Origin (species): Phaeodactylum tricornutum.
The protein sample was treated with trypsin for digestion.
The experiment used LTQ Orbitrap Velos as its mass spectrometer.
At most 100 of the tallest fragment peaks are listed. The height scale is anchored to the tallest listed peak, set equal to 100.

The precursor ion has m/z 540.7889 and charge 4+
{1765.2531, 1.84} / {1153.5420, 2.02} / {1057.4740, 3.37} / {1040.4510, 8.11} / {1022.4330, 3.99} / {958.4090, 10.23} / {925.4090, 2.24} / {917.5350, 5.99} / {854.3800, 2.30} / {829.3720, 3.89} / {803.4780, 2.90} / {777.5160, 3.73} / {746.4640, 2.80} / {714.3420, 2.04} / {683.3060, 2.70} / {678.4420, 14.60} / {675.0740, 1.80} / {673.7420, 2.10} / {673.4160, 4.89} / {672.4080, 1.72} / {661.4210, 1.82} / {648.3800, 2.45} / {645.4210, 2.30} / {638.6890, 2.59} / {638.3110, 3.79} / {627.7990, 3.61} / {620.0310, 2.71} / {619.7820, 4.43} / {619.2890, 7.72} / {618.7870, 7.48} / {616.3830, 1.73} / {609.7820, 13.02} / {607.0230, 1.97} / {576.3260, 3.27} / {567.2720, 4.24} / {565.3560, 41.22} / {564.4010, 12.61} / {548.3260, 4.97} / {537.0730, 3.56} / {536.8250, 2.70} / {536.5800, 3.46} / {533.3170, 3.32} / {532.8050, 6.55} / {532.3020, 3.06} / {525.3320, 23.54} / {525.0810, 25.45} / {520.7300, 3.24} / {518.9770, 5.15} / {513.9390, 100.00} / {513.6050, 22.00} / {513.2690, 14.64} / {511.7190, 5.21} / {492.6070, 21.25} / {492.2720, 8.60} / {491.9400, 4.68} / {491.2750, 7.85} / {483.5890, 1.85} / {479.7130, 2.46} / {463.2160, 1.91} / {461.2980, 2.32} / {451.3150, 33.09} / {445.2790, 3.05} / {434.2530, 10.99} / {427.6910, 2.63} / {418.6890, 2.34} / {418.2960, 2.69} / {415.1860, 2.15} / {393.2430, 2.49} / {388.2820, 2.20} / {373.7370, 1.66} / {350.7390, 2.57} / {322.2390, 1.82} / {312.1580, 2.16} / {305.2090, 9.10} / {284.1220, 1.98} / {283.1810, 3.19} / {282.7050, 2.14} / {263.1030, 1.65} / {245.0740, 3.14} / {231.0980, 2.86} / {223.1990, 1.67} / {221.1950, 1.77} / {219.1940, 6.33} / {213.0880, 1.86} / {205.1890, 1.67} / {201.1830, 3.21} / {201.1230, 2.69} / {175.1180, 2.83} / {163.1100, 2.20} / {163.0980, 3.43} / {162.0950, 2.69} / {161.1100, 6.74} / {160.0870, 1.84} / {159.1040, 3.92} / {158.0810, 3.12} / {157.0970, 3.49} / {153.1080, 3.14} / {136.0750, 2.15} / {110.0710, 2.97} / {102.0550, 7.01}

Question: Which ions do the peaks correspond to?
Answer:
* 451.3150 = y1 +K[iTRAQ8plex]
* 565.3560 = y2 +N
* 283.1810 = y2++
* 678.4420 = y3 +I
* 777.5160 = y4 +V
* 434.2530 = b1 +[iTRAQ8plex]-E
* 491.2750 = b2 +G
* 638.3110 = b3 +M[Oxidation]
* 854.3800 = b5 +TD
* 925.4090 = b6 +A
* 1040.4510 = b7 +D
* 1153.5420 = b8 +L
* 548.3260 = y2-NH3
* 661.4210 = y3-NH3
* 1022.4330 = b7-H2O
* 102.0550 = Imm-E
* 305.2090 = intact tag

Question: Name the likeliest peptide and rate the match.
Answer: [iTRAQ8plex]-EGM[Oxidation]TDADLTEVINK[iTRAQ8plex]
How sure: 0.99
Alternative assignments: none close

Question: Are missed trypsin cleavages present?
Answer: Missed cleavages: none.

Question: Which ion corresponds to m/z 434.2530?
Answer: The ion at m/z 434.2530 is b1, corresponding to the first residue (E), charge 1+.